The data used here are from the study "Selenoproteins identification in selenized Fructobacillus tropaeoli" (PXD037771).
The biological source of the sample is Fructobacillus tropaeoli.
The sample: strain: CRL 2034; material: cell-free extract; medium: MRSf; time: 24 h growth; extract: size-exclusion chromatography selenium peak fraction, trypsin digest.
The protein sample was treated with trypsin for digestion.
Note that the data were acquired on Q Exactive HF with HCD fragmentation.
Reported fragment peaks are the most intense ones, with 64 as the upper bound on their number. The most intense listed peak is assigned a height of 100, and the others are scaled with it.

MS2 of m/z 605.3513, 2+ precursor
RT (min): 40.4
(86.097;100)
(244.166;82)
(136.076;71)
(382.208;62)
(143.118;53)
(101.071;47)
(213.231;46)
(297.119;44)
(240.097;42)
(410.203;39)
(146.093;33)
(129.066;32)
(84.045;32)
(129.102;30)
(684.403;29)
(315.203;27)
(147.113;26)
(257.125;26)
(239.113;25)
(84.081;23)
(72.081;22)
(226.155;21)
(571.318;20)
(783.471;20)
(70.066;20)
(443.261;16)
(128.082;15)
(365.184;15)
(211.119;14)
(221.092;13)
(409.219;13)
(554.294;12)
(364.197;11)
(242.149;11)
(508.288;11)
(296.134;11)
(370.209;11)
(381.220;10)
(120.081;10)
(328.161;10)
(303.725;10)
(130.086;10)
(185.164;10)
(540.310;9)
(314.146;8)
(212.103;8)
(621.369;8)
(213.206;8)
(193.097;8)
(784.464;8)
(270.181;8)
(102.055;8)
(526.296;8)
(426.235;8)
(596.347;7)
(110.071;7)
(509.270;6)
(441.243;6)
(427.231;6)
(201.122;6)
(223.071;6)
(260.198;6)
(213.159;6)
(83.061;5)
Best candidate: QQGIVIQQAPK
Certainty: 99%
Modifications: none | Elemental formula: C53H92N16O16 | Monoisotopic mass: 1208.6877 Da | Precursor mass error: +0.3 ppm | Share of listed intensity explained: 64% | Cleavages seen: 9 of 10 | Source protein: rRNA methylase (FTRO_0070710, A0A3F3H4F4) | Position in protein: 49-59 | Taxon: Fructobacillus tropaeoli | Residues whose order the peaks leave open: none
Peak labels: 70.066 = imm. P | 72.081 = imm. V | 84.045 = imm. Q-17 | 84.081 = imm. K-17 | 86.097 = imm. L/I | 101.071 = a1 | 129.102 = y1-18 | 130.086 = y1-17 | 147.113 = y1 | 185.164 = int IV-28 | 213.159 = int IV | 226.155 = y2-18 | 239.113 = b2-18 | 240.097 = b2-17 | 242.149 = int IQ | 244.166 = y2 | 257.125 = b2 | 270.181 = int GIV | 296.134 = b3-18 | 297.119 = b3-17 | 314.146 = b3 | 315.203 = y3 | 328.161 = int QQA | 370.209 = int IQQ | 409.219 = b4-18 | 410.203 = b4-17 | 426.235 = y4-17 | 427.231 = b4 | 441.243 = int IQQA | 443.261 = y4 | 508.288 = b5-18 | 509.270 = b5-17 | 526.296 = b5 | 554.294 = y5-17 | 571.318 = y5 | 596.347 = precursor-18(2+) | 621.369 = b6-18 | 684.403 = y6 | 783.471 = y7